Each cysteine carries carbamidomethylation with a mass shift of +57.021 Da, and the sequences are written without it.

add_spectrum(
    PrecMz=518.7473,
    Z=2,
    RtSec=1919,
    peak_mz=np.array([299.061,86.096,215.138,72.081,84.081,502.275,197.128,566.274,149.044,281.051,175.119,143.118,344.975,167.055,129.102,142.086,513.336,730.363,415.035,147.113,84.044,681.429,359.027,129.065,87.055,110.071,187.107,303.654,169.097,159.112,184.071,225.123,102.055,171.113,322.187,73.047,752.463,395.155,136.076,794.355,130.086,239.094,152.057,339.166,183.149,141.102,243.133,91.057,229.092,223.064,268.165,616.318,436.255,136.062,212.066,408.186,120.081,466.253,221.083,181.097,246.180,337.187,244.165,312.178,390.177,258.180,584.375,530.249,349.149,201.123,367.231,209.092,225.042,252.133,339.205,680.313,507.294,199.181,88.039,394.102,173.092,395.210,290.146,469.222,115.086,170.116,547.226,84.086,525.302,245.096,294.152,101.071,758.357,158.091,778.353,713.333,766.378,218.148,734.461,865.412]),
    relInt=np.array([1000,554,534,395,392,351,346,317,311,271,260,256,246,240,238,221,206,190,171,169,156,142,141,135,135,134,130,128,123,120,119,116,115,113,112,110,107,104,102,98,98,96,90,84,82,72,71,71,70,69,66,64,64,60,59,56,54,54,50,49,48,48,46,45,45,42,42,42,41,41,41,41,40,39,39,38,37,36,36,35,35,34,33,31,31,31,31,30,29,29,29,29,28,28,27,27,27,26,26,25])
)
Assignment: EINNPM(+15.99)FR (confidence 0.99)
PTMs: oxidation on M6 | Calculated monoisotopic mass: 1035.4808 Da | Source protein: U2 snRNP-associated SURP motif-containing protein (U2SURP, O15042) | Protein positions: 453-460 | Stretches of unproven order: E1-I2
Peak labels:
| m/z | ion |
|---|---|
| 84.044 | Imm-E-H2O |
| 86.096 | Imm-L/I |
| 87.055 | Imm-N |
| 102.055 | a1 |
| 120.081 | Imm-F |
| 158.091 | y1-NH3 |
| 175.119 | y1 |
| 215.138 | a2 |
| 225.123 | b2-H2O |
| 243.133 | b2 |
| 322.187 | y2 |
| 339.166 | b3-H2O |
| 469.222 | y3 |
| 502.275 | y4-CH4SO |
| 566.274 | y4 |
| 616.318 | y5-CH4SO |
| 680.313 | y5 |
| 730.363 | y6-CH4SO |
| 794.355 | y6 |

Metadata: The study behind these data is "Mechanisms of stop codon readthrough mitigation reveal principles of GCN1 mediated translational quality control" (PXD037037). The study covers Caenorhabditis elegans and Homo sapiens. Protein cleavage by trypsin. Fragmentation: HCD; instrument: Q Exactive HF.